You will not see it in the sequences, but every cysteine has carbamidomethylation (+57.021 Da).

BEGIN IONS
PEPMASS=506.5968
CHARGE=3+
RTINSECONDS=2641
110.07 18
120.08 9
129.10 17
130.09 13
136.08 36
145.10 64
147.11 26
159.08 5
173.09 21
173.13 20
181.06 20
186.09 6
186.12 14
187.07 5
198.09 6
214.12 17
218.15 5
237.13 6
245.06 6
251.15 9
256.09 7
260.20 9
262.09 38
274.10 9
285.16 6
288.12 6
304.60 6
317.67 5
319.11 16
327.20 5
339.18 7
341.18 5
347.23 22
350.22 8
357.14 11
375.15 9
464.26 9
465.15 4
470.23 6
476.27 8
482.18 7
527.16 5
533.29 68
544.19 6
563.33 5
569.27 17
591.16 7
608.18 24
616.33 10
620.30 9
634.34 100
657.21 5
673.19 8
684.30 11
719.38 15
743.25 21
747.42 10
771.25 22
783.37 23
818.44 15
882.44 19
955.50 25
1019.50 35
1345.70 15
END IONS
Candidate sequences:
* TANVIHVVDFGM(+15.99)AK - secure, 99%
Mods: oxidation on M12 | Chemical formula: C67H108N18O20S | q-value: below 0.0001 | Organism: Sordaria macrospora | Neutral mass: 1516.769 Da
Ion assignments:
* 120.08 = imm(F)
* 129.10 = y1-H2O
* 130.09 = y1-NH3
* 145.10 = a2
* 147.11 = y1
* 173.09 = b2
* 218.15 = y2
* 285.16 = internal ANV
* 327.20 = internal NVI
* 350.22 = internal VIH
* 464.26 = internal NVIH
* 569.27 = y5
* 616.33 = y11^2
* 620.30 = y6-CH4SO
* 684.30 = y6
* 719.38 = y7-CH4SO
* 783.37 = y7
* 818.44 = y8-CH4SO
* 882.44 = y8
* 955.50 = y9-CH4SO
* 1019.50 = y9
* 1345.70 = y12

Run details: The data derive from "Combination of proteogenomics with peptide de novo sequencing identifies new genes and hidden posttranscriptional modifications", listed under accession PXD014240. The origin of the sample is Sordaria macrospora. Experimental condition: strain: R19027 (wild type); genotype: wild type; genome: PRJNA391581; material: mycelium; time: 7 days; medium: BMM liquid medium; method: trypsin digestion, pH 8. Enzyme used for proteolysis: trypsin.